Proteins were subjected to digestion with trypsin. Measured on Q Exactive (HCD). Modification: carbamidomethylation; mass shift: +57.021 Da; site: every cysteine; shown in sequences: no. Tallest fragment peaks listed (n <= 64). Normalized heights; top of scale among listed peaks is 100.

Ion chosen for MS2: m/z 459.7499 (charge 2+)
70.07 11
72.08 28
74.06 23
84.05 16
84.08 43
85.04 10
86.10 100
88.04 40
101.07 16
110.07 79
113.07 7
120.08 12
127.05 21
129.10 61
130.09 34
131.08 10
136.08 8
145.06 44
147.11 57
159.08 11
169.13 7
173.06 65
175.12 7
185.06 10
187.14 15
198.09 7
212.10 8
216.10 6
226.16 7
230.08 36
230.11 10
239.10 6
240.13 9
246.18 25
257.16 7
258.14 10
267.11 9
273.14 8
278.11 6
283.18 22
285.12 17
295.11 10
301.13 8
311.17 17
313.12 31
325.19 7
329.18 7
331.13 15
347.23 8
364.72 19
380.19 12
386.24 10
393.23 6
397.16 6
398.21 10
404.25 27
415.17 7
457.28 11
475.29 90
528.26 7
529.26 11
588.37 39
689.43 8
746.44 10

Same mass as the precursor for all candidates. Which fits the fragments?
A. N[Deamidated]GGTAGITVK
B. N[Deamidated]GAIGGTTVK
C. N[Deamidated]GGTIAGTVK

Option C.

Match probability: 98%
Interpreted peaks:
immonium V: 72.08
immonium T: 74.06
immonium K-NH3: 84.08
immonium L/I: 86.10
a1: 88.04
y1-H2O: 129.10
y1-NH3: 130.09
internal GT-CO: 131.08
a2: 145.06
y1: 147.11
internal GT: 159.08
b2: 173.06
internal GGT-H2O: 198.09
internal AGT-H2O: 212.10
internal GGT: 216.10
b3: 230.08
internal AGT: 230.11
internal GTV-H2O: 240.13
y2: 246.18
internal GTV: 258.14
b4-H2O: 313.12
internal GGTI: 329.18
b4: 331.13
y3: 347.23
y8-H2O 2+: 364.72
y4-H2O: 386.24
y9-H2O 2+: 393.23
y4: 404.25
y5-H2O: 457.28
y5: 475.29
y6: 588.37
y7: 689.43
y8: 746.44